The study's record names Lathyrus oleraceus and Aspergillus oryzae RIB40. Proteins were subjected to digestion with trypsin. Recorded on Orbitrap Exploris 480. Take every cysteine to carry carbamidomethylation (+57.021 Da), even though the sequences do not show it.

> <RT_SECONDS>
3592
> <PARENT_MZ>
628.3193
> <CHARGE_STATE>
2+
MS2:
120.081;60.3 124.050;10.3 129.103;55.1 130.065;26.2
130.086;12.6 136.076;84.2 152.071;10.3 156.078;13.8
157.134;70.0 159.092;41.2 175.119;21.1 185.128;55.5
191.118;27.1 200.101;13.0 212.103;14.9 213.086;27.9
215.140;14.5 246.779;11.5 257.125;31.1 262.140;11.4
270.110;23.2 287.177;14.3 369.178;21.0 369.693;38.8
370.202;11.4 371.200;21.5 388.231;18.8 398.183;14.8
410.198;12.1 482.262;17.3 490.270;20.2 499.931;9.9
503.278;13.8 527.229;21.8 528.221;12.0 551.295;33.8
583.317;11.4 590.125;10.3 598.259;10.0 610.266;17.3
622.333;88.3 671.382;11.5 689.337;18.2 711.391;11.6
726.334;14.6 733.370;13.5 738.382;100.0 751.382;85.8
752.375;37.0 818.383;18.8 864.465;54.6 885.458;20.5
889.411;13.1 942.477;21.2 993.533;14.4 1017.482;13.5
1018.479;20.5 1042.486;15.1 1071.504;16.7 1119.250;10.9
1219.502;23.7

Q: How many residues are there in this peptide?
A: 12 residues in total.

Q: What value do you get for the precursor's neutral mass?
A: 1254.624 Da, from (m/z − 1.00728) × 2.

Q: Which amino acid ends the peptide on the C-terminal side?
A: Histidine, written H.

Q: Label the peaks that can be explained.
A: 156.078 y1 +H, 257.125 y2 +T, 370.202 y3 +I, 738.382 y7, 369.693 y7++, 885.458 y8 +F, 942.477 y9 +G, 1071.504 y10 +E, 185.128 b2 +AL, 371.200 b4 +EG, 157.134 a2, 270.110 int(PGD), 369.178 int(PGDV), 482.262 int(PGDVI), 120.081 imm F

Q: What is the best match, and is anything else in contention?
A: ALEGFPGDVITH
Chance of being right: 99%

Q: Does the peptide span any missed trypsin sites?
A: None present.